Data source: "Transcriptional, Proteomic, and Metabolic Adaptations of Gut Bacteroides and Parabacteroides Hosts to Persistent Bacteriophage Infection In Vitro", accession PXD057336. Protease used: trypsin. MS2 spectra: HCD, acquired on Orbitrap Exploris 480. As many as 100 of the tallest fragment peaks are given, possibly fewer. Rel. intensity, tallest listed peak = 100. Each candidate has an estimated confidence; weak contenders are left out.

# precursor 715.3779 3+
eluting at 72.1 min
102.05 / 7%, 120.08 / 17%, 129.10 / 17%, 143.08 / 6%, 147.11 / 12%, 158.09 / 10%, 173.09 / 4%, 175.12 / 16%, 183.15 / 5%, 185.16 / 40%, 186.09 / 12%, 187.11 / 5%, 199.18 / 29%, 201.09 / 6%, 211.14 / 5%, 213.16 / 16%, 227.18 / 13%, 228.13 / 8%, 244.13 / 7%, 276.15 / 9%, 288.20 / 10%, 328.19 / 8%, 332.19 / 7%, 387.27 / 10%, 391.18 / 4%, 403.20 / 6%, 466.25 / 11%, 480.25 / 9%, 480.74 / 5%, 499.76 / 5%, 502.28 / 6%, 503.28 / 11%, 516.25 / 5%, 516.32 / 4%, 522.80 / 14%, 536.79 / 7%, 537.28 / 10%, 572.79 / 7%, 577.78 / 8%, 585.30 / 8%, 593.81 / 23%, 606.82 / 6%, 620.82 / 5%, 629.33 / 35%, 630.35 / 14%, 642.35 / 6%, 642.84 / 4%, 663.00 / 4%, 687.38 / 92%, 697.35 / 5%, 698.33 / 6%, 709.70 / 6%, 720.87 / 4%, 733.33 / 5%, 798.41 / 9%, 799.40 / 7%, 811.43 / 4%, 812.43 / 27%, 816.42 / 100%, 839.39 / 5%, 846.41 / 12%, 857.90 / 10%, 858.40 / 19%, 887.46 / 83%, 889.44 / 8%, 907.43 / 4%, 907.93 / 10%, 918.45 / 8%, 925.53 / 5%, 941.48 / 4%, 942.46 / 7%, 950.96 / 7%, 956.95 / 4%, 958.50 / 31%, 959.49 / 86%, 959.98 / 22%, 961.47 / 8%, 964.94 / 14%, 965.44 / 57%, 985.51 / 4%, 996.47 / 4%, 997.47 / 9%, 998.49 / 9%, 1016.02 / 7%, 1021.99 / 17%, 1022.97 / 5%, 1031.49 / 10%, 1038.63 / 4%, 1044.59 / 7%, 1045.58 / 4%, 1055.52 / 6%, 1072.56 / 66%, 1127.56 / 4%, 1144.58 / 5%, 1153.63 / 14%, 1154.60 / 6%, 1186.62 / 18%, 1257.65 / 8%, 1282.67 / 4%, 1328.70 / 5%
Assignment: LLNERGEFLNAAEGNEVLR (99%)
Mods: none | Theoretical neutral mass: 2143.1022 Da | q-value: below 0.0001 | Stretches of unproven order: N3-E7
Ion assignments:
102.05,Imm-E
120.08,Imm-F
143.08,AA internal
158.09,y1-NH3
173.09,AE-CO internal
175.12,y1
185.16,VL-CO internal
186.09,NA internal
199.18,a2
201.09,AE internal
213.16,VL internal
227.18,b2
228.13,LN internal
288.20,y2
387.27,y3
480.25,b8²⁺
516.32,y4
536.79,b9²⁺
585.30,b10-NH3²⁺
593.81,b10²⁺
620.82,b11-NH3²⁺
629.33,b11²⁺
630.35,y5
687.38,y6
709.70,precursor-NH3³⁺
720.87,b13-NH3²⁺
798.41,y7-H2O
799.40,y7-NH3
812.43,b7
816.42,y7
887.46,y8
941.48,b8-H2O
942.46,b8-NH3
950.96,y17-NH3²⁺
958.50,y9
959.49,b8
985.51,b18²⁺
1016.02,y18²⁺
1072.56,precursor²⁺
1186.62,b10
1257.65,b11
1328.70,b12